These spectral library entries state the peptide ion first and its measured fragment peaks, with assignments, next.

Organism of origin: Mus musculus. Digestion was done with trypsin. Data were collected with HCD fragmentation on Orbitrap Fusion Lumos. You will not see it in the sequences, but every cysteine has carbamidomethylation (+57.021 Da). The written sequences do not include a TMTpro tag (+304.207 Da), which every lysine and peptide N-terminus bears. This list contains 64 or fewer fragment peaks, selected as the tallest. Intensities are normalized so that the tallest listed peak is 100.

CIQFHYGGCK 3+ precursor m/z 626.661
101.07: 8 Q immonium
110.07: 92 H immonium
120.08: 25 F immonium
136.08: 9 Y immonium
178.26: 6
227.10: 5
230.17: 19
240.10: 5
245.08: 8
257.14: 15 internal-FH-CO
273.13: 6 internal-HY-CO
275.67: 6
285.14: 7 internal-FH
289.67: 6
301.13: 9 internal-HY
305.21: 18 whole tag
337.73: 7
341.15: 10
353.70: 11
388.29: 9
419.26: 16
450.32: 6
451.32: 100 y1
462.30: 8
465.25: 47 b1
472.26: 13
481.76: 24
490.30: 66
495.76: 26 b5 2+
513.26: 8 y6 2+
513.76: 9 y6 2+ M+1
550.34: 7 a2
563.30: 6
563.80: 6
564.40: 35
569.26: 6
578.33: 36 b2
595.36: 7
606.31: 5
611.35: 10 y2
668.37: 18 y3
675.44: 7
678.39: 8 a3
692.47: 9
706.39: 92 b3
716.39: 24
725.40: 79 y4
821.51: 6
825.47: 20 a4
830.44: 35
853.46: 75 b4
859.92: 15
861.43: 18
862.03: 7
888.46: 56 y5
936.53: 8
943.52: 9
962.52: 5 a5
990.52: 8 b5
1025.52: 12 y6
1058.55: 8
1172.59: 5 y7
1187.59: 5
1565.73: 5
Match confidence: 99%